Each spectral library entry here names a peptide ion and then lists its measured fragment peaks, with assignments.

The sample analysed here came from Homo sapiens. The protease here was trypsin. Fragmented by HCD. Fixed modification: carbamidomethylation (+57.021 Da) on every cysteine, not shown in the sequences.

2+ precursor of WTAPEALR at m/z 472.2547
peak 102.06 6 = Imm-E
peak 104.05 20
peak 110.07 26
peak 115.09 5
peak 116.07 5
peak 120.08 21
peak 129.07 9
peak 129.10 16
peak 130.07 59
peak 132.08 32
peak 136.08 6
peak 141.10 5 = AP-CO internal
peak 144.08 8
peak 147.08 11
peak 156.08 5
peak 157.13 5
peak 158.09 9 = y1-NH3
peak 159.09 100 = Imm-W
peak 169.10 7 = AP internal
peak 170.06 35
peak 170.10 13
peak 175.07 5
peak 175.12 55 = y1
peak 183.15 4
peak 187.09 6
peak 187.11 6
peak 197.11 7
peak 199.09 5
peak 199.11 6 = PE-CO internal
peak 212.10 5
peak 215.12 10
peak 216.11 5
peak 227.08 6
peak 227.10 13 = PE internal
peak 242.13 13
peak 243.11 7
peak 253.10 27
peak 260.14 11 = a2
peak 270.12 27 = b2-H2O
peak 271.11 15
peak 271.18 4 = y2-NH3
peak 288.13 6 = b2
peak 288.20 5 = y2
peak 293.17 30 = y5^2
peak 296.14 5
peak 298.14 24 = APE internal
peak 314.15 10
peak 341.16 9 = b3-H2O
peak 342.21 5 = y3-NH3
peak 359.24 33 = y3
peak 369.18 5 = APEA internal
peak 389.25 9
peak 411.22 5 = PEAL internal
peak 488.28 19 = y4
peak 536.32 13
peak 568.31 12 = y5-NH3
peak 585.33 89 = y5
peak 637.37 23
peak 639.35 8
peak 656.37 81 = y6
peak 713.39 7
peak 757.42 54 = y7
peak 767.40 4
peak 768.40 10
Estimated confidence: 90%
Runners-up: WTAPEAIR, probability 5%

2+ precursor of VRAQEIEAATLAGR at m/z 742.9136
peak 101.07 16 = Imm-Q
peak 110.07 30
peak 112.09 16 = Imm-R-NH3
peak 129.10 60
peak 133.09 23
peak 136.08 23
peak 137.12 69
peak 155.13 22
peak 158.09 29 = y1-NH3
peak 169.10 18
peak 175.12 100 = y1
peak 185.13 49 = LA internal
peak 197.13 20 = TL-H2O internal
peak 215.11 22 = y2-NH3
peak 215.14 16 = TL internal
peak 226.12 20
peak 232.11 27
peak 232.14 16 = y2
peak 239.15 85 = b2-NH3
peak 256.18 28 = b2
peak 260.11 33
peak 266.16 18
peak 286.15 26 = y3-NH3
peak 303.18 17 = y3
peak 327.21 34
peak 382.25 29
peak 441.22 16
peak 481.33 18
peak 526.28 18 = b10-H2O^2
peak 530.26 23
peak 578.30 20
peak 579.34 18
peak 580.83 17
peak 584.32 33 = b5
peak 588.35 22 = y6
peak 622.36 56
peak 659.38 65 = y7
peak 677.90 17
peak 684.86 28 = y13-NH3^2
peak 700.36 18
peak 720.90 35
peak 725.40 20
peak 733.91 47 = parent-H2O^2
peak 734.41 57 = parent-NH3^2
peak 735.43 32
peak 744.68 38
peak 782.40 34
peak 783.40 39
peak 788.43 56 = y8
peak 826.44 47 = b7
peak 831.39 36
peak 834.50 17
peak 897.48 24 = b8
peak 901.51 64 = y9
peak 921.55 18
peak 968.52 25 = b9
peak 1030.56 34 = y10
peak 1051.55 23 = b10-H2O
peak 1069.57 30 = b10
peak 1158.61 27 = y11
peak 1182.65 18 = b11
peak 1229.65 80 = y12
peak 1310.71 23 = b13
peak 1328.72 17
Estimated confidence: 99%